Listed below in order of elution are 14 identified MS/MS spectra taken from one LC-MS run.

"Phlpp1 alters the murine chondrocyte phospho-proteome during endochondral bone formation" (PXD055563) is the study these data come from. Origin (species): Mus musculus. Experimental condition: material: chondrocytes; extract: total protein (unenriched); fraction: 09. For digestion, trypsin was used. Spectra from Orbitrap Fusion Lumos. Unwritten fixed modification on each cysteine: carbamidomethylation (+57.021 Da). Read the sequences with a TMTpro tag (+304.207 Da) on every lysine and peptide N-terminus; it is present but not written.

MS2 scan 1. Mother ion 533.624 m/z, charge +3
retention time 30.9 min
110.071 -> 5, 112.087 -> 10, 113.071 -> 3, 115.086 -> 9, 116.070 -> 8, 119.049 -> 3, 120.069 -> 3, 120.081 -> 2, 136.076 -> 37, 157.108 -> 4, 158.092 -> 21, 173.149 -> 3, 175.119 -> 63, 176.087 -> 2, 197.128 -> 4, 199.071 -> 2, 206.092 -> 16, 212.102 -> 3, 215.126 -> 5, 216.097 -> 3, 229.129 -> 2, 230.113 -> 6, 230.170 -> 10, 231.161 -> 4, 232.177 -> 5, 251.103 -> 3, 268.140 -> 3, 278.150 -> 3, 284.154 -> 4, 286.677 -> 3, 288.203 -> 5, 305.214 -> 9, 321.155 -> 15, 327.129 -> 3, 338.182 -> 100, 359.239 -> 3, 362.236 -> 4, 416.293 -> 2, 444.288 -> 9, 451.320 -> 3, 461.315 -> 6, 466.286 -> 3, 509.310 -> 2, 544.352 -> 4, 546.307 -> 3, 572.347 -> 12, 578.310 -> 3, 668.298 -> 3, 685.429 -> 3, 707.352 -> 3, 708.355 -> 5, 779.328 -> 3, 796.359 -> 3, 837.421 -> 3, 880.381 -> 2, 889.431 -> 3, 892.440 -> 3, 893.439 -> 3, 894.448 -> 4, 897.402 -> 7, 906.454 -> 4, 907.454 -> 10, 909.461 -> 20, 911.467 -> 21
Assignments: y1 = 175.119; y2 = 338.182; y5 = 668.298; y6 = 796.359; y7 = 897.402; b1 = 461.315; b1^2 = 231.161; b5^2 = 466.286; y1-H2O = 157.108; y1-NH3 = 158.092; y2-NH3 = 321.155; y6-NH3 = 779.328; y7-NH3 = 880.381; b2-NH3 = 572.347; b2-NH3^2 = 286.677; b3-NH3 = 685.429; int(TQ-H2O) = 212.102; int(NT) = 216.097; int(TQ) = 230.113; imm. R-NH3 = 112.087; imm. Y = 136.076; cleaved tag = 305.214
Possible peptides:
1) RQITQNTDYR 99%
Share of listed intensity explained: 60%

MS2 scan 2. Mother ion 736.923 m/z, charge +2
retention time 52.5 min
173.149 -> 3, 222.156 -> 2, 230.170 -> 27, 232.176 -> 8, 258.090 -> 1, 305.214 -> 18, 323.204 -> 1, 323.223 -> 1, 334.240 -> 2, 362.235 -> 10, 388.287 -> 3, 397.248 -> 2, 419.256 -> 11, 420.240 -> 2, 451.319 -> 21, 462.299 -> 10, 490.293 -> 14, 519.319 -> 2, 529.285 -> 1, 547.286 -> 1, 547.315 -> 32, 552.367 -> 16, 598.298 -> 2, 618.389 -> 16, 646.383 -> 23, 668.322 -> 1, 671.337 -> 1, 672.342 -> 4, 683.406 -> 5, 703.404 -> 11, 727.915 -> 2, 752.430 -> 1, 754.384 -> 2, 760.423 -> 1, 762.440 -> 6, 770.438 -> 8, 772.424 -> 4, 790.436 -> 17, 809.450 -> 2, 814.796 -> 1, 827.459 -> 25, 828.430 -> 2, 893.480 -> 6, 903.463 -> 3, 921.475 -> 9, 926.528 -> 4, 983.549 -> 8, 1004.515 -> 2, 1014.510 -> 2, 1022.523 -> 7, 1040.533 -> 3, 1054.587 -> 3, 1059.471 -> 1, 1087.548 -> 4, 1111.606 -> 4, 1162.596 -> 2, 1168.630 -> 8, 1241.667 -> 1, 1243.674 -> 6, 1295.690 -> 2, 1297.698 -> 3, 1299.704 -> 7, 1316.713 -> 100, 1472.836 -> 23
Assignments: y1 = 451.319; y2 = 552.367; y3 = 683.406; y4 = 770.438; y5 = 827.459; y6 = 926.528; y7 = 983.549; y8 = 1054.587; y9 = 1111.606; b1 = 362.235; b2 = 419.256; b3 = 490.293; b4 = 547.315; b5 = 646.383; b6 = 703.404; b7 = 790.436; b8 = 921.475; b9 = 1022.523; y4-H2O = 752.430; y5-H2O = 809.450; b7-H2O = 772.424; b8-H2O = 903.463; b9-H2O = 1004.515; a1 = 334.240; a3 = 462.299; a4 = 519.319; a5 = 618.389; a7 = 762.440; a8 = 893.480; parent-H2O^2 = 727.915; parent = 1472.836; cleaved tag = 305.214
Possible peptides:
1) GGAGVGSMTK 99%
Share of listed intensity explained: 61%

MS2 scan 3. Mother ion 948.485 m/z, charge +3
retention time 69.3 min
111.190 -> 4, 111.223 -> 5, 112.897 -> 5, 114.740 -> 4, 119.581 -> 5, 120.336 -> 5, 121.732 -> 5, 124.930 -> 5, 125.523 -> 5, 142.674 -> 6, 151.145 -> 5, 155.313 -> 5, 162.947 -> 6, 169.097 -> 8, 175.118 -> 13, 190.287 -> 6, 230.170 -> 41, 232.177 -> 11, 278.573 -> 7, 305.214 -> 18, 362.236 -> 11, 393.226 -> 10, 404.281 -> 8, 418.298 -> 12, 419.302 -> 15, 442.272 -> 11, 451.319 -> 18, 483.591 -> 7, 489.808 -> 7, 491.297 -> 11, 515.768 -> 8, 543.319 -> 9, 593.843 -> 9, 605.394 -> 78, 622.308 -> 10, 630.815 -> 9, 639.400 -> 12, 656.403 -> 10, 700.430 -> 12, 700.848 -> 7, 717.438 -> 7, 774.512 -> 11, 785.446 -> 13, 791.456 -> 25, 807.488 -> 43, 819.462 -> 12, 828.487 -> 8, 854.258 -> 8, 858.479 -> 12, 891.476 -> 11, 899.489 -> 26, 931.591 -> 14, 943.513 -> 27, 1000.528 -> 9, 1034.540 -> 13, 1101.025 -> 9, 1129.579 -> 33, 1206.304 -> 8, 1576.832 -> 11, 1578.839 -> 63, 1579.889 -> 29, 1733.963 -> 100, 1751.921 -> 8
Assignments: y1 = 451.319; y3 = 639.400; y5 = 807.488; b1 = 442.272; b2 = 543.319; b3 = 656.403; b4 = 785.446; b4^2 = 393.226; b5 = 899.489; b6^2 = 515.768; b8^2 = 630.815; cleaved tag = 305.214
Possible peptides:
1) HTIENMTETSMQTEVPATSK 99%
Share of listed intensity explained: 20%

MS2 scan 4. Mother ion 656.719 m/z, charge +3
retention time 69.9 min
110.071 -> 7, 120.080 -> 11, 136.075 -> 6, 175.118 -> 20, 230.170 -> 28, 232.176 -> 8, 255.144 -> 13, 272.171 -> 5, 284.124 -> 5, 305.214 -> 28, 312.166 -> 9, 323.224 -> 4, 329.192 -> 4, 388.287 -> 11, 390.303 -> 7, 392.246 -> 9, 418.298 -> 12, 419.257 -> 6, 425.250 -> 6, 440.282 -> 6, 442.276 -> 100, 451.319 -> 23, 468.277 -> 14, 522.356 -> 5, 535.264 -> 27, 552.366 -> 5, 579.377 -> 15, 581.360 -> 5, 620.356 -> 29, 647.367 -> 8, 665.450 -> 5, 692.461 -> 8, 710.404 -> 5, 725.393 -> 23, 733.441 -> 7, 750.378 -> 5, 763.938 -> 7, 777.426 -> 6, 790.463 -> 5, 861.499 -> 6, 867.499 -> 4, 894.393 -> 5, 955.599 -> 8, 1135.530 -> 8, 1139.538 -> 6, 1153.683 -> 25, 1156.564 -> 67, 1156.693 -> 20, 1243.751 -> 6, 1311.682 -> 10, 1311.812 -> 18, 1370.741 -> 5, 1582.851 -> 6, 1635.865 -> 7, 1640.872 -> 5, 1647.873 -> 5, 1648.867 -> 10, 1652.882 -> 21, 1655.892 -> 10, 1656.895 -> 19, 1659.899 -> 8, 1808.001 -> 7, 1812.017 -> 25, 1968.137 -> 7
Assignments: y1 = 175.118; y2 = 272.171; y3 = 329.192; y4 = 442.276; y7 = 725.393; b1 = 468.277; b2 = 581.360; b3 = 710.404; b5 = 1243.751; b8^2 = 763.938; y2-NH3 = 255.144; y3-NH3 = 312.166; y4-NH3 = 425.250; a1 = 440.282; parent = 1968.137; int(PAD) = 284.124; imm. Y = 136.075; cleaved tag = 305.214
Possible peptides:
1) YLETKPADLGPR 99%
Share of listed intensity explained: 33%
Likely interfering peptide: SLDIGAK, charge 2, m/z 656.41; its peaks: y1 = 451.319; y2 = 522.356; y3 = 579.377; b3 = 620.356; y4 = 692.461; b4 = 733.441; b5 = 790.463; b6 = 861.499

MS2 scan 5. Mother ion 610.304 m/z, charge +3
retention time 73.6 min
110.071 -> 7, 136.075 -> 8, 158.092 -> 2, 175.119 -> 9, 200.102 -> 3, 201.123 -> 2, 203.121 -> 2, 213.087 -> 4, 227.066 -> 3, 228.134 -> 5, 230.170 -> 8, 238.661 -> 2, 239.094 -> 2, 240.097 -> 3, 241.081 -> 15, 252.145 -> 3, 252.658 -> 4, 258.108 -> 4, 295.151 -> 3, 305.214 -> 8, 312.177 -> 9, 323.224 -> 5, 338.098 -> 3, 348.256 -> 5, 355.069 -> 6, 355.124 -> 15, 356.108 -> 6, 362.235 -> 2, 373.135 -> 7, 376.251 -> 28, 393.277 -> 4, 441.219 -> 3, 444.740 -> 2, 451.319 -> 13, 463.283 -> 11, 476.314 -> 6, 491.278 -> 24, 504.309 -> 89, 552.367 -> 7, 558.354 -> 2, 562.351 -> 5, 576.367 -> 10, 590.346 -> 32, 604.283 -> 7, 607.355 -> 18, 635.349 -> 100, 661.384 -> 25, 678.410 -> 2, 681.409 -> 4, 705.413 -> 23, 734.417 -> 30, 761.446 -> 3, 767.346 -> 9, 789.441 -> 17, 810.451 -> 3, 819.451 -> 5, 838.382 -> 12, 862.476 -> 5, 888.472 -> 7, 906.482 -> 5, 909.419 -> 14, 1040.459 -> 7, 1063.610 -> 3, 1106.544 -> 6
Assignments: y1 = 175.119; y2 = 312.177; y3 = 441.219; y4 = 604.283; y5 = 767.346; y6 = 838.382; y7 = 909.419; y8 = 1040.459; b1 = 362.235; b2 = 491.278; b3 = 590.346; b4 = 661.384; b5 = 789.441; y1-NH3 = 158.092; y2-NH3 = 295.151; a2 = 463.283; a3 = 562.351; a5 = 761.446; imm. H = 110.071; imm. Y = 136.075; cleaved tag = 305.214
Possible peptides:
1) GEVAQMAAYYEHR 99%
Share of listed intensity explained: 31%

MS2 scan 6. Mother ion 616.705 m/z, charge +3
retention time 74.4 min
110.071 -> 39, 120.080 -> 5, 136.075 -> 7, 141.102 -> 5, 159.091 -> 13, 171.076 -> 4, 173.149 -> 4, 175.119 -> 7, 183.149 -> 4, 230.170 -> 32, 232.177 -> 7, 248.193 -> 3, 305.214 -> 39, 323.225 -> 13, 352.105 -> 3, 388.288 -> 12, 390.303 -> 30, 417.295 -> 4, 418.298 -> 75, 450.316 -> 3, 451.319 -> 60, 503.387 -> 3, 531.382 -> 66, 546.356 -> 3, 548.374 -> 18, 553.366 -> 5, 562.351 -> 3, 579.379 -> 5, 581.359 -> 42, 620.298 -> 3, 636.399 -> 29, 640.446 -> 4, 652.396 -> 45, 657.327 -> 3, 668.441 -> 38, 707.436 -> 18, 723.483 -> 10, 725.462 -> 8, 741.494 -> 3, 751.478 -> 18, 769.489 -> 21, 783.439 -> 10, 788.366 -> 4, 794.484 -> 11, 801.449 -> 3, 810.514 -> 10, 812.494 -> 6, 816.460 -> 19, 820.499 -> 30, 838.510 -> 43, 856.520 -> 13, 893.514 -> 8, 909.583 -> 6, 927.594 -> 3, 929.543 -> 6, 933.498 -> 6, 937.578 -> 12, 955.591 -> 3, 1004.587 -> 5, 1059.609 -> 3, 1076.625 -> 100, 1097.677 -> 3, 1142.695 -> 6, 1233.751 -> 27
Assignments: y1 = 451.319; y2 = 579.379; y3 = 636.399; y4 = 707.436; y5 = 893.514; b1 = 418.298; b2 = 531.382; b3 = 668.441; b4 = 769.489; b5 = 856.520; b6 = 955.591; y2-NH3 = 562.351; b4-H2O = 751.478; b5-H2O = 838.510; b6-H2O = 937.578; a1 = 390.303; a2 = 503.387; a3 = 640.446; a4 = 741.494; a6 = 927.594; imm. H = 110.071; imm. W = 159.091; cleaved tag = 305.214
Possible peptides:
1) IIHTSVWAGQK 99%
Share of listed intensity explained: 52%

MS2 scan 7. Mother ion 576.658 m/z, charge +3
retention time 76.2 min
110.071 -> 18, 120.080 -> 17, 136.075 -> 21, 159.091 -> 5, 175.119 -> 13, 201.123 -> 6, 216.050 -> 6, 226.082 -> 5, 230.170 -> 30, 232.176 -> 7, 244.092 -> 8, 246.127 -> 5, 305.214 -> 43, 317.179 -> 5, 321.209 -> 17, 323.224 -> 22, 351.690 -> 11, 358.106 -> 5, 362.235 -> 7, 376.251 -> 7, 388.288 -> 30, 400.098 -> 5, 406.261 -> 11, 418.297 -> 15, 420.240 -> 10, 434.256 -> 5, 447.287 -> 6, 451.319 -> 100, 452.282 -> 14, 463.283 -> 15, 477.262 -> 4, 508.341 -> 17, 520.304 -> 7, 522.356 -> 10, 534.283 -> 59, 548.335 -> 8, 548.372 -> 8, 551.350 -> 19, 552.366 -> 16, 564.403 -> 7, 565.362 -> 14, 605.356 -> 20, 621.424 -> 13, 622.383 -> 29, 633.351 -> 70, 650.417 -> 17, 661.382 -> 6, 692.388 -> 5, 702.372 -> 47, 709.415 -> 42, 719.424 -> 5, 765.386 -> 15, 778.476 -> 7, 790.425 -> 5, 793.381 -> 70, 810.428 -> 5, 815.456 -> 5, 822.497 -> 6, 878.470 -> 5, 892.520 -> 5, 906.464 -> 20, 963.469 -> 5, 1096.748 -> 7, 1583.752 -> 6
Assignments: y1 = 451.319; y2 = 565.362; y3 = 622.383; y4 = 709.415; y5 = 822.497; b1 = 420.240; b2 = 477.262; b3 = 534.283; b4 = 633.351; b5 = 793.381; b6 = 906.464; y2-NH3 = 548.335; y3-NH3 = 605.356; y4-NH3 = 692.388; a5 = 765.386; a6 = 878.470; int(LS) = 201.123; cleaved tag = 305.214
Possible peptides:
1) DGGVCLLSGNK 99%
Share of listed intensity explained: 50%

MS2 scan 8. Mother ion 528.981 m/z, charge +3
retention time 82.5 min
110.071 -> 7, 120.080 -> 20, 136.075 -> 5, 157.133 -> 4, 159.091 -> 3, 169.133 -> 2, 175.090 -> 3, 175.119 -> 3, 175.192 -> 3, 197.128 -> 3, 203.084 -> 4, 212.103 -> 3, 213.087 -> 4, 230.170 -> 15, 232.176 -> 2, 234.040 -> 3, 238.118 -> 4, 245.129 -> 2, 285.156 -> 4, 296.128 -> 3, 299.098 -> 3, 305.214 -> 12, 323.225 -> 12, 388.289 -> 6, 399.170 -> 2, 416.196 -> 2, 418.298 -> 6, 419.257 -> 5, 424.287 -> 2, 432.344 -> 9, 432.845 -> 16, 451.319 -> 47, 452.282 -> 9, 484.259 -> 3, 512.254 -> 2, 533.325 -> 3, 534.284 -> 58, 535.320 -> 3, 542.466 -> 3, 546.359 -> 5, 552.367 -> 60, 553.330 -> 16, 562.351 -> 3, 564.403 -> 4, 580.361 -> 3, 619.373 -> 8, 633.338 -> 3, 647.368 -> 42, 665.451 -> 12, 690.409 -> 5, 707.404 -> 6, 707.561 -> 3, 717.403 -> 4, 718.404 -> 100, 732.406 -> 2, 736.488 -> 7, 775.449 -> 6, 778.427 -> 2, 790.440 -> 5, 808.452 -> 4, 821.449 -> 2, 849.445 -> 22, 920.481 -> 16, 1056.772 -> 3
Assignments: y1 = 451.319; y2 = 552.367; y3 = 665.451; y4 = 736.488; b1 = 419.257; b2 = 534.284; b3 = 647.368; b4 = 718.404; b5 = 849.445; b6 = 920.481; a3 = 619.373; a4 = 690.409; a5 = 821.449; int(AM-CO) = 175.090; int(AM) = 203.084; cleaved tag = 305.214
Possible peptides:
1) NDIAMAITK 99%
Share of listed intensity explained: 63%

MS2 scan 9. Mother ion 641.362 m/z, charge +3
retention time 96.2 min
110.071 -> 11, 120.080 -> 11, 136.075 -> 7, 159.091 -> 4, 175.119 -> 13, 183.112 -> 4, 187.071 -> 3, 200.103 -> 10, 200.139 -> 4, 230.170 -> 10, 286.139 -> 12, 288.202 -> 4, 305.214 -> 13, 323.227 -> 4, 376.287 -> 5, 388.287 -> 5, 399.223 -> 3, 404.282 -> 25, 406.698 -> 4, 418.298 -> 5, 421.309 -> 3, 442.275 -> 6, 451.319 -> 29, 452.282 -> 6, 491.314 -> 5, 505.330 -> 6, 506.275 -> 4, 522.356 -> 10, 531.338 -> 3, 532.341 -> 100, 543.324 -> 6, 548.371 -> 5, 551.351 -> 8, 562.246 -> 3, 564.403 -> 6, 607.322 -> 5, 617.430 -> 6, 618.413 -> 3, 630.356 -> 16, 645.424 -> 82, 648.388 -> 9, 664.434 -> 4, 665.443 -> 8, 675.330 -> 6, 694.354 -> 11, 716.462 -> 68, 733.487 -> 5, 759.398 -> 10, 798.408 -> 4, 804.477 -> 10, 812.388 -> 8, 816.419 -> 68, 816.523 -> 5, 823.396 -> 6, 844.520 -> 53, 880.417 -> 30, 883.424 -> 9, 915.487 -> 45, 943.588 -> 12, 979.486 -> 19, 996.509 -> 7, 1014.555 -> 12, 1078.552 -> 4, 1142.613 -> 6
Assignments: y1 = 175.119; y2 = 288.202; y4 = 506.275; y5 = 607.322; y6 = 694.354; y7 = 823.396; y8 = 880.417; y9 = 979.486; y10 = 1078.552; b1 = 404.282; b2 = 532.341; b3 = 645.424; b4 = 716.462; b5 = 844.520; b6 = 943.588; y4-CH4SO = 442.275; y5-CH4SO = 543.324; y6-CH4SO = 630.356; y7-CH4SO = 759.398; y8-CH4SO = 816.419; y9-CH4SO = 915.487; y10-CH4SO = 1014.555; y11-CH4SO = 1142.613; a1 = 376.287; a3 = 617.430; a5 = 816.523; int(GE) = 187.071; int(AQ) = 200.103; int(VGE) = 286.139; cleaved tag = 305.214
Possible peptides:
1) VQIAQVVGESTAM(ox)LR 99%
Share of listed intensity explained: 74%

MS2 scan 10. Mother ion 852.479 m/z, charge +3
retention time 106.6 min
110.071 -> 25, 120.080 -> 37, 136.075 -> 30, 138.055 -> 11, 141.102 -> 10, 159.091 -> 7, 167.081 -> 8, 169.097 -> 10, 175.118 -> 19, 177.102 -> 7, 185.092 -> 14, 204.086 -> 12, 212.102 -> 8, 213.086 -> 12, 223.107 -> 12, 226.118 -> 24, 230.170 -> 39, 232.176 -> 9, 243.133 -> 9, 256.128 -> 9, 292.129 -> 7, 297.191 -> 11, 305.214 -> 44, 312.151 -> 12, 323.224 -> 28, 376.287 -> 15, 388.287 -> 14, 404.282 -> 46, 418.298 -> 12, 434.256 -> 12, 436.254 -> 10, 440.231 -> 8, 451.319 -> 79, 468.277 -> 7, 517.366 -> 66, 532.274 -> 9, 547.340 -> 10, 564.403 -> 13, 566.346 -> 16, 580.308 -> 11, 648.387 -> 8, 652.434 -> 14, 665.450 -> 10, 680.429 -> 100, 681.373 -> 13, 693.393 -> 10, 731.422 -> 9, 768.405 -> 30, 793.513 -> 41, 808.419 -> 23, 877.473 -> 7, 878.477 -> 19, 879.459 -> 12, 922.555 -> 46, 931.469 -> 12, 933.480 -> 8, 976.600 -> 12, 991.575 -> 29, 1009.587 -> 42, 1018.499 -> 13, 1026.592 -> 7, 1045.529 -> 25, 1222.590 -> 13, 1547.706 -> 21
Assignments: y1 = 451.319; y2 = 564.403; y3 = 665.450; y6 = 976.600; b1 = 436.254; b3 = 580.308; b4 = 693.393; b5 = 808.419; b6 = 879.459; cleaved tag = 305.214
Possible peptides:
1) MSGIDATTALSVGAPDVTLK 90%
Share of listed intensity explained: 18%

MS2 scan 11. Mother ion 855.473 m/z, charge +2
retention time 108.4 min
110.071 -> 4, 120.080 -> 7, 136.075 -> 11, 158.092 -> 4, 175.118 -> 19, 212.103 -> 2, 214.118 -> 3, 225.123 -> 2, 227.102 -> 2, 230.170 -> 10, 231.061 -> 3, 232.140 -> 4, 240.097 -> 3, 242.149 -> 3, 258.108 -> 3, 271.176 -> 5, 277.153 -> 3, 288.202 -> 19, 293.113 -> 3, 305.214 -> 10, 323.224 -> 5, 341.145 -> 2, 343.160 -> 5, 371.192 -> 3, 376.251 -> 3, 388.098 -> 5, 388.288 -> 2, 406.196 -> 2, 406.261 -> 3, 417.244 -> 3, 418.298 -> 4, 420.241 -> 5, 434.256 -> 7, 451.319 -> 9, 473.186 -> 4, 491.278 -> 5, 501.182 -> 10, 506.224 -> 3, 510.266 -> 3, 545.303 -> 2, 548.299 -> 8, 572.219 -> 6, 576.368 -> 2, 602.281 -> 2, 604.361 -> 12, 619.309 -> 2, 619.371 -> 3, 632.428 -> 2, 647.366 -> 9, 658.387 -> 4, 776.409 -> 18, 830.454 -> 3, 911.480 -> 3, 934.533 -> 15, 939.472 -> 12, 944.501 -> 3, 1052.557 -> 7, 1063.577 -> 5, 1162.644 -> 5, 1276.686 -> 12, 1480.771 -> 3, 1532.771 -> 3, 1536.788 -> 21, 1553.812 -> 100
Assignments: y1 = 175.118; y2 = 288.202; y3 = 417.244; y4 = 545.303; y5 = 658.387; y7 = 934.533; y8 = 1063.577; y9 = 1162.644; y10 = 1276.686; b1 = 434.256; b2 = 548.299; b3 = 647.366; b4 = 776.409; b5 = 939.472; b6 = 1052.557; y1-NH3 = 158.092; y2-NH3 = 271.176; a1 = 406.261; a3 = 619.371; a5 = 911.480; int(NVE) = 343.160; int(IQE) = 371.192; int(EYL) = 406.196; int(NVEY) = 506.224; imm. Y = 136.075; cleaved tag = 305.214
Possible peptides:
1) ENVEYLIQELR 99%
Share of listed intensity explained: 43%

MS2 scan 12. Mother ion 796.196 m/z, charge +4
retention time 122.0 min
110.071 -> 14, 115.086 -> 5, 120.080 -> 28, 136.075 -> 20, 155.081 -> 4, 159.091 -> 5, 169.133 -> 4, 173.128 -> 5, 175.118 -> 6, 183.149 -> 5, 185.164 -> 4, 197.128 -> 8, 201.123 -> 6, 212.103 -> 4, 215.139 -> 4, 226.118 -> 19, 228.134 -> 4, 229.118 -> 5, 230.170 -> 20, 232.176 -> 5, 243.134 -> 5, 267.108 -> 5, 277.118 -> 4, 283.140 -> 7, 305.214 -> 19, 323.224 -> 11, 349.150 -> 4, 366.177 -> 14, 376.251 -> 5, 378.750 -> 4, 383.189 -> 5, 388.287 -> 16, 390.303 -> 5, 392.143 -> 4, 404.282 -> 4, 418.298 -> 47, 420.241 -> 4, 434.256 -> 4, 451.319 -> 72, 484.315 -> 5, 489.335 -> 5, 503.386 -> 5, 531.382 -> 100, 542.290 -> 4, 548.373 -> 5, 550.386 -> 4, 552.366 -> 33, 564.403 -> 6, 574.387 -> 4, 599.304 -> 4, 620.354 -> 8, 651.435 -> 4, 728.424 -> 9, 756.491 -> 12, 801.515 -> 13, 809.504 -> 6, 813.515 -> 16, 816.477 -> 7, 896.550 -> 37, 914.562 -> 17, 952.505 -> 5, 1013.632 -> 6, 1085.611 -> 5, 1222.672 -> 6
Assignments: y1 = 451.319; y2 = 552.366; y3 = 651.435; y5 = 809.504; y7 = 1085.611; y8 = 1222.672; b1 = 418.298; b2 = 531.382; b4 = 756.491; b5 = 813.515; b6 = 914.562; b7 = 1013.632; b6-H2O = 896.550; a1 = 390.303; a2 = 503.386; int(TV-CO) = 173.128; int(TV) = 201.123; int(IE-CO) = 215.139; int(PQ) = 226.118; int(DI) = 229.118; int(IE) = 243.134; int(EH) = 267.108; int(FE) = 277.118; int(PQG) = 283.140; int(FED) = 392.143; imm. H = 110.071; imm. F = 120.080; cleaved tag = 305.214
Possible peptides:
1) LLPQGTVIFEDISIEHFEGTVTK 99%
Share of listed intensity explained: 67%

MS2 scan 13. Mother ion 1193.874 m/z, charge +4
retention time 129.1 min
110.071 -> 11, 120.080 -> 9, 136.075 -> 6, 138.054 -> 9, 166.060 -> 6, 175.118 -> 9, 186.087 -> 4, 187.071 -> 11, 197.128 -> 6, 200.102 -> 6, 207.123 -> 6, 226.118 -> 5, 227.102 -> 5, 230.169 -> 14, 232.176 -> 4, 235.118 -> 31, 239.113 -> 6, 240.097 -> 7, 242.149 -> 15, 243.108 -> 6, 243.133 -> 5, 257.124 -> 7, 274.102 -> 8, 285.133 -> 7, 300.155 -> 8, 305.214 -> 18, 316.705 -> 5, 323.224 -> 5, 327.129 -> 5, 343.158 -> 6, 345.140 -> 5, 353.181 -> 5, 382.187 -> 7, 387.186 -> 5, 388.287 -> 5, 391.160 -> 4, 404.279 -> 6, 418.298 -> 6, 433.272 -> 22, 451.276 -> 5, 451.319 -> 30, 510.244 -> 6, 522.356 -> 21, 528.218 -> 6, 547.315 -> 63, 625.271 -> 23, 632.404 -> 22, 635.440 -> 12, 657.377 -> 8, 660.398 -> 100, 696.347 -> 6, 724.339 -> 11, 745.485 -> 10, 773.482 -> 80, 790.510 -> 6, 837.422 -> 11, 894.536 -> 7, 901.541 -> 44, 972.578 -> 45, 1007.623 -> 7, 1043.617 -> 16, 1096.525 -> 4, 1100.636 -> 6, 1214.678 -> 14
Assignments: y1 = 451.319; y2 = 522.356; y3 = 635.440; y5 = 894.536; y6 = 1007.623; b1 = 433.272; b2 = 547.315; b3 = 660.398; b4 = 773.482; b5 = 901.541; b6 = 972.578; b7 = 1043.617; b8 = 1100.636; b9 = 1214.678; y4-H2O = 745.485; a3 = 632.404; int(GQ) = 186.087; int(GE) = 187.071; int(QA) = 200.102; int(PH-CO) = 207.123; int(PH) = 235.118; int(LQ) = 242.149; int(AGN) = 243.108; int(EL) = 243.133; int(QQ) = 257.124; int(SGE) = 274.102; int(HF) = 285.133; int(GEL) = 300.155; int(QDV) = 343.158; int(ASGE) = 345.140; int(PHF) = 382.187; int(SGEL) = 387.186; int(FQD) = 391.160; int(PHFQ) = 510.244; int(HFQD) = 528.218; int(PHFQD) = 625.271; int(PHFQDV) = 724.339; imm. H = 110.071; imm. F = 120.080; cleaved tag = 305.214
Possible peptides:
1) QNLLQAAGNVGQASGELLQQIGESDTDPHFQDVLMQLAK 90%
Share of listed intensity explained: 83%

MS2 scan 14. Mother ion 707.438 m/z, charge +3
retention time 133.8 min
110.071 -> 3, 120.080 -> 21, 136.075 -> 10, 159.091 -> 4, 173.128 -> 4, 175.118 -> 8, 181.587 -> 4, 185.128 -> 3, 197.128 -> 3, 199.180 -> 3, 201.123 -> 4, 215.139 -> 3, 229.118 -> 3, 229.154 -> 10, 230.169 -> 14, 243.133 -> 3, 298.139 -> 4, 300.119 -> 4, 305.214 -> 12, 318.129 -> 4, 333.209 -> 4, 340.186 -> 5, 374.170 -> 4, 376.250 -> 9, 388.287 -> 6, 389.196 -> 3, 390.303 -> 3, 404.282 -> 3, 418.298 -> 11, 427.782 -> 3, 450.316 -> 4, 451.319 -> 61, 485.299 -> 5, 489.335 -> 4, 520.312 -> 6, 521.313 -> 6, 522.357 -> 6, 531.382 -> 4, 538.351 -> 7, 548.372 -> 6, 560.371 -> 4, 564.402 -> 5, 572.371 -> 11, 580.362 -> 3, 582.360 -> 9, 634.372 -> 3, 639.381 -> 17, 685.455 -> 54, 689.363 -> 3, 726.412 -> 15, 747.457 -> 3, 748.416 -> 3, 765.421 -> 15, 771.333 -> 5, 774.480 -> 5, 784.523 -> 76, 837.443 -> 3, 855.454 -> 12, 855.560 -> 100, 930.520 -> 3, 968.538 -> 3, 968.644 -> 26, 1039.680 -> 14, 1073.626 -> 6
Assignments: y1 = 451.319; y2 = 582.360; y3 = 639.381; y4 = 726.412; y5 = 855.454; y6 = 968.538; b1 = 376.250; b3 = 572.371; b4 = 685.455; b5 = 784.523; b6 = 855.560; b7 = 968.644; b8 = 1039.680; y5-H2O = 837.443; int(AL) = 185.128; int(PV) = 197.128; int(IE-CO) = 215.139; int(IE) = 243.133; cleaved tag = 305.214
Possible peptides:
1) APVLVALALIESGMK 99%
Share of listed intensity explained: 64%